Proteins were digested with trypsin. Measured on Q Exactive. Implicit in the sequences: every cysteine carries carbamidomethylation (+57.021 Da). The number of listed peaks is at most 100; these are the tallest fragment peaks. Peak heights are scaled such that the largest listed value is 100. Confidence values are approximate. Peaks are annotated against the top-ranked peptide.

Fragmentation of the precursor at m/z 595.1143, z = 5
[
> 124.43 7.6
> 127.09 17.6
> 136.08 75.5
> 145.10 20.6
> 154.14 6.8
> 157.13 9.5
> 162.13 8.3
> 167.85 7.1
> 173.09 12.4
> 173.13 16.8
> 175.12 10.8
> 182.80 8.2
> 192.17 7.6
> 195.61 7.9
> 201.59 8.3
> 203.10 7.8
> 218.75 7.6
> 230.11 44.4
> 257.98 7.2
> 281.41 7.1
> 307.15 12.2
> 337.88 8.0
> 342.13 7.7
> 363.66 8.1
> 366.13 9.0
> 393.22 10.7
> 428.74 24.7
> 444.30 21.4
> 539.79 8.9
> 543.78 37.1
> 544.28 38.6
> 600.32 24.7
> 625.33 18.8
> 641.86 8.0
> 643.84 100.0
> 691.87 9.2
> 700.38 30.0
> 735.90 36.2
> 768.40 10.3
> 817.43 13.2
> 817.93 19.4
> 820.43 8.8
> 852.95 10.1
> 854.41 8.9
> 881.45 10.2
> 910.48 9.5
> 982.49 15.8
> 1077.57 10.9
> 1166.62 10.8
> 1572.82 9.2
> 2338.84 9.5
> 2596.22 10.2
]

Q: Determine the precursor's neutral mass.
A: Using (m/z − 1.00728) × 5, the mass is 2970.535 Da.

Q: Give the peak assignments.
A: 175.12 = y1, 444.30 = y3, 393.22 = y6²⁺, 428.74 = y7²⁺, 543.78 = y9²⁺, 643.84 = y11²⁺, 700.38 = y12²⁺, 735.90 = y13²⁺, 817.43 = y14²⁺, 852.95 = y15²⁺, 173.09 = b2, 982.49 = b11, 1166.62 = b13, 1572.82 = b17, 768.40 = y6-NH3, 691.87 = y12-NH3²⁺, 625.33 = b14-H2O²⁺, 145.10 = a2, 230.11 = internal ASA, 342.13 = internal PED, 136.08 = Imm-Y, 544.28 = y9²⁺ isotope, 817.93 = y14²⁺ isotope

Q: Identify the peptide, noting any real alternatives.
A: ATSGLLGSHASAITAYALSLTEAPEDLRR (0.98)

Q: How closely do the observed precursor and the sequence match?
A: Expected m/z 595.1155; deviation -2.0 ppm.

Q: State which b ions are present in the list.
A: b2, b11, b13 and b17.

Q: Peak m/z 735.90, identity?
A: The ion observed at m/z 735.90 is y13²⁺. It represents the last 13 residues (ALSLTEAPEDLRR), charge 2+.